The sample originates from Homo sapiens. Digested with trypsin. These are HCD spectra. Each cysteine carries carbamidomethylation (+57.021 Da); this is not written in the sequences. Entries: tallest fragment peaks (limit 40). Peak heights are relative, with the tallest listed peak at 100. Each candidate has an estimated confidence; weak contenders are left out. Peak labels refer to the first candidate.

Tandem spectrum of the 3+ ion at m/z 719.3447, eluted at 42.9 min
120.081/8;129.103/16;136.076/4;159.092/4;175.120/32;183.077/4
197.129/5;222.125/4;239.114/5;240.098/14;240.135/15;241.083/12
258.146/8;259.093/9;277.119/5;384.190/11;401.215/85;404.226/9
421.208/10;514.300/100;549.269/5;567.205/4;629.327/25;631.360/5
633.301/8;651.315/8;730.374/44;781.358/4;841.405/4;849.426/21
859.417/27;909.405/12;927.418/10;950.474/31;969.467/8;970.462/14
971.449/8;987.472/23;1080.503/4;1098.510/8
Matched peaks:
175.120 → y(1)
401.215 → y(3)
514.300 → y(4)
629.327 → y(5)
730.374 → y(6)
859.417 → y(7)
987.472 → y(8)
633.301 → y(15)³⁺
258.146 → b(2)
421.208 → b(3)
927.418 → b(7)
384.190 → y(3)-NH3
841.405 → y(7)-H2O
969.467 → y(8)-H2O
1098.510 → y(9)-NH3
549.269 → y(9)-H2O²⁺
240.135 → b(2)-H2O
651.315 → b(5)-H2O
909.405 → b(7)-H2O
241.083 → internal EE-H2O
259.093 → internal EE
277.119 → internal FE
120.081 → Imm-F
136.076 → Imm-Y
First choice: EKYTFEEIQQETDIPER as its M+1 isotope
Match confidence: 90%
Also possible: none
Molecular formula: C94H143N23O35
From protein: Cullin-3 (CUL3, Q13618)
Protein positions: 609-625
Taxon: Homo sapiens